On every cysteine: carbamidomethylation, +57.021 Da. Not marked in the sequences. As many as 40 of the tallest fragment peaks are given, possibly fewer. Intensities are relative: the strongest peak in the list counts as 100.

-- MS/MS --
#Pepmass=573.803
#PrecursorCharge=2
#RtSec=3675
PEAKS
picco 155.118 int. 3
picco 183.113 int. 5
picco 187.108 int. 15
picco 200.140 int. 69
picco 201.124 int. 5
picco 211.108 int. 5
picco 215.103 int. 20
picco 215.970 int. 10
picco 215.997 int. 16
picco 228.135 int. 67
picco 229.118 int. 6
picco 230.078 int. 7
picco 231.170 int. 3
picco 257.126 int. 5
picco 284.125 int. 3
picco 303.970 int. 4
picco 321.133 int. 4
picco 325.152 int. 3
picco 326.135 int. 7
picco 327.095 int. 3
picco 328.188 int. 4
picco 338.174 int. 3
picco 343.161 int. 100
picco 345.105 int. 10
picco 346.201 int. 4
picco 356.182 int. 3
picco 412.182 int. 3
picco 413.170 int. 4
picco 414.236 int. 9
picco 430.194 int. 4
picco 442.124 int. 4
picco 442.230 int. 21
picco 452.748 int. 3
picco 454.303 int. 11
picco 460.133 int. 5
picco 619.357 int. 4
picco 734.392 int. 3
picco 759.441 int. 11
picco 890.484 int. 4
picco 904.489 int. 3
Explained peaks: y4 (454.303), y7 (759.441), y8 (890.484), b3 (257.126)
Likeliest peptide: AANMGFTPPLK
Probability correct: 90%
Alternatives: nothing close
Modifications: none; Explained intensity: 7%; Backbone bonds with an ion: 3 of 10; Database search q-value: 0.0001; Protein: ATPase family AAA domain containing 3 (atad3, Q6NZU8); Residues whose order the peaks leave open: A1-N3, G5-T7, P8-K11

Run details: The biological material was derived from Danio rerio. Recorded for this sample: material: photoreceptor outer segments (retina); genotype: bbs1 knockout; time: adult, 5 months; extract: sucrose gradient enriched outer segments. Protease used: trypsin. Fragmentation was carried out by HCD, with Q Exactive HF as the instrument.